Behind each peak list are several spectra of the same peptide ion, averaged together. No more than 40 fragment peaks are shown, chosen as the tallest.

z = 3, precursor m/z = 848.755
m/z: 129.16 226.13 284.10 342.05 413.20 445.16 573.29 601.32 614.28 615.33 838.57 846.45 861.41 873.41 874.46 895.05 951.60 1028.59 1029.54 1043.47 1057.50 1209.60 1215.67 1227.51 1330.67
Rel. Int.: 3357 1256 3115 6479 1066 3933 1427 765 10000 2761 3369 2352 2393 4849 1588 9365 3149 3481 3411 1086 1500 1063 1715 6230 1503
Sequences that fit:
1) EDDIIGILETDDVKDMKPLNDR, 0.90
Mods: none; Formula: C107H178N28O41S; Calculated mass: 2543.2425 Da; Intensity explained: 60%; Backbone bonds with an ion: 7 of 21
Assigned peaks:
b3-H2O	342.05
a4	445.16
y5	614.28
y5 isotope	615.33
y14^2	838.57
y7	873.41
y7 isotope	874.46
y15^2	895.05
y16^2	951.60
y10	1215.67
y11	1330.67

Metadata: Sample source (organism): Zea mays. Fragmented using HCD. Low-resolution MS/MS; allow 0.5 m/z on fragment masses.